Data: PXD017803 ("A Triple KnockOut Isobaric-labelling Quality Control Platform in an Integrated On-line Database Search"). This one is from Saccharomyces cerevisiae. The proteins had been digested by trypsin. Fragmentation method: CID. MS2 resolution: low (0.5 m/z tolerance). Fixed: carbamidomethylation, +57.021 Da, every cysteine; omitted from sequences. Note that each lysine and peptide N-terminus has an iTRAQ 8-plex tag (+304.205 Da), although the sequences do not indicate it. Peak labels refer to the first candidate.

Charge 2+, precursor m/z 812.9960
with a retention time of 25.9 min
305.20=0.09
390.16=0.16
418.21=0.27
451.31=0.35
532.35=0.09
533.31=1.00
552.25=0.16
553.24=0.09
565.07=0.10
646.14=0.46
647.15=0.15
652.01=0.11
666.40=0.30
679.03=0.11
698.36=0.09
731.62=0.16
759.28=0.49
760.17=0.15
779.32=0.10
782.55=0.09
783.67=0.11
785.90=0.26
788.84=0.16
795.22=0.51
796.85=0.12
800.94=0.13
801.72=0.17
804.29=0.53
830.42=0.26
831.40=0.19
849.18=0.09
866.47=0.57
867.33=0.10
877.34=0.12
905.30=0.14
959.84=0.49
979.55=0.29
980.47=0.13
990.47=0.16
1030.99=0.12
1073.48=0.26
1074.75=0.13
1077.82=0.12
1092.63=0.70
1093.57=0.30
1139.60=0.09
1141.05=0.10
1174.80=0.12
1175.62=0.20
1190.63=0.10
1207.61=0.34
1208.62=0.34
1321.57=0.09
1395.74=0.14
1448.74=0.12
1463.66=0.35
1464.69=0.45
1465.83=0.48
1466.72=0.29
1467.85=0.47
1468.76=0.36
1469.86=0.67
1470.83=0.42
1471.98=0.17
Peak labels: {"451.31": "y1", "552.25": "y2", "666.40": "y3", "795.22": "y4", "866.47": "y5", "979.55": "y6", "1092.63": "y7", "1207.61": "y8", "418.21": "b1", "533.31": "b2", "830.42": "b5", "1073.48": "b7", "1190.63": "y8-NH3", "390.16": "a1", "804.29": "precursor-H2O^2", "867.33": "y5 isotope", "980.47": "y6 isotope", "1093.57": "y7 isotope"}
First choice: IDLLAENTK (highly likely)
Elemental formula: C58[13C]14H125N17[15N]2O22 | Calculated mass: 1623.9657 Da | Bonds covered: 8 of 8 | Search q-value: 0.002 | Species: Saccharomyces cerevisiae | Precursor neutral mass: 1623.977 Da | Residues whose order the peaks leave open: none